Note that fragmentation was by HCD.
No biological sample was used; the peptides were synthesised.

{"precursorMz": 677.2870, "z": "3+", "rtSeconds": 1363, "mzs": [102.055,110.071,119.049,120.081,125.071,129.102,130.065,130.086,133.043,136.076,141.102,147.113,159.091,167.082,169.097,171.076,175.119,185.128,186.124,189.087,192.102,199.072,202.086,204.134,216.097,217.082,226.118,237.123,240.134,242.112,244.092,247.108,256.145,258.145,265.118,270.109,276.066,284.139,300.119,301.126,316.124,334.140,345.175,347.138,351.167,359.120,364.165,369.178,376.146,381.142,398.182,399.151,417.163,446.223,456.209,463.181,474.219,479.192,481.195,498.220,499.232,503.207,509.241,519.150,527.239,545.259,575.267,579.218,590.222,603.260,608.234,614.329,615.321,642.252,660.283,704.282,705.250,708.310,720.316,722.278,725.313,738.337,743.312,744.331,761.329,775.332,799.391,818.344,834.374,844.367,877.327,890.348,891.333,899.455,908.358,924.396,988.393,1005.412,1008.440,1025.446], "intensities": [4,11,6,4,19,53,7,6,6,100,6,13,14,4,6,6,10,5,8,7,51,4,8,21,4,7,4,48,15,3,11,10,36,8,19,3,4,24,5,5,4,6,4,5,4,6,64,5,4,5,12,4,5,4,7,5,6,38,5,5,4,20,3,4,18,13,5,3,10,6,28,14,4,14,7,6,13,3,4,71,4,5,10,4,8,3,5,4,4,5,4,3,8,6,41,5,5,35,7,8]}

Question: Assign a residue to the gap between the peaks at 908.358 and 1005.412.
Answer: The residue mass of proline (P) is 97.053, which matches the gap of 97.054.

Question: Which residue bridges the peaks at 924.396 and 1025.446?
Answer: The gap comes to 101.050. The residue that fits is threonine (T), residue mass 101.048.

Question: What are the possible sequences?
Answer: {"YTSEKEEGTPWNEDC(cam)GK": "secure, 99%"}

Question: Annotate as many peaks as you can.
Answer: 136.076 Imm-Y | 722.278 y6 | 364.165 y3 | 129.102 y1-H2O | 237.123 a2 | 908.358 y7 | 479.192 y4 | 256.145 internal PW-CO | 1005.412 y8 | 608.234 y5 | 284.139 internal PW | 204.134 y2 | 503.207 y8 2+ | 265.118 b2 | 240.134 internal EK-H2O | 159.091 Imm-W | 642.252 internal PWNED | 705.250 y6-NH3 | 147.113 y1 | 398.182 internal PWN | 244.092 internal NE | 590.222 y5-H2O | 247.108 b2-H2O | 1025.446 b9 | 258.145 internal EK | 891.333 y7-NH3 | 186.124 y2-H2O | 217.082 internal SE | 189.087 internal TS | 474.219 internal SEKE | 334.140 b3-H2O | 130.086 y1-NH3 | 133.043 Imm-C(cam) | 171.076 internal TS-H2O | 359.120 internal NED | 481.195 b4 | 924.396 b8 | 988.393 y8-NH3 | 463.181 b4-H2O | 347.138 y3-NH3 | 738.337 b6 | 417.163 internal EEGT | 276.066 internal DC(cam) | 720.316 b6-H2O | 216.097 internal NE-CO | 102.055 Imm-E | 519.150 internal NEDC(cam) | 199.072 internal SE-H2O | 345.175 internal SEK | 499.232 internal TPWN | 446.223 internal TSEK | 890.348 y7-H2O | 775.332 y13 2+

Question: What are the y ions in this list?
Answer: y1, y2, y3, y4, y5, y6, y7, y8 and y13.

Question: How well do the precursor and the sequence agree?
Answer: We calculate m/z 677.2863, so the error is +1.0 ppm.

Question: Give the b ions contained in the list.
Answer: b2, b4, b6, b8 and b9.